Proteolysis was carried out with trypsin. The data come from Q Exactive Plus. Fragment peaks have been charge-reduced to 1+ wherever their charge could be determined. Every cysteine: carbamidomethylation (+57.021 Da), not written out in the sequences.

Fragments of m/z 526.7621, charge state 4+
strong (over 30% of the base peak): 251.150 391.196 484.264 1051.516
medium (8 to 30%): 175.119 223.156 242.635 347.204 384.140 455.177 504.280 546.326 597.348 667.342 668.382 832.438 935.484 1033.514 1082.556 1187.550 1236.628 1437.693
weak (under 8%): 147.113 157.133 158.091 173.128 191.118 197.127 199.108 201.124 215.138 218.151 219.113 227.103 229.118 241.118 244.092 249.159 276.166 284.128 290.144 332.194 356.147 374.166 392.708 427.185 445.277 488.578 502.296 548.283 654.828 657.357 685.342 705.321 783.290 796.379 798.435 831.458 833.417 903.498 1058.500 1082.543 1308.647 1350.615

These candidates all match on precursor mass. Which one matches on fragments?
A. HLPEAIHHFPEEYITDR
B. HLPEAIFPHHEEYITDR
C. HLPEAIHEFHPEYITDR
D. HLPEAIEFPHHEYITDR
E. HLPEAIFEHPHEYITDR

Select A (HLPEAIHHFPEEYITDR). Matched ions (b and y): 14 for A, 11 for B, 12 for C, 11 for D and 11 for E.

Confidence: 98%
Marked peaks:
mz,ion
175.119,y1+
290.144,y2+
391.196,y3+
504.280,y4+
667.342,y5+
796.379,y6+
251.150,b2+
548.283,b5+
798.435,b7+
935.484,b8+
1082.556,b9+
1308.647,b11+
654.828,b11++
1437.693,b12+
158.091,y1-NH3+
374.166,y3-NH3+
223.156,a2+
356.147,internal PEE
685.342,internal PEAIHH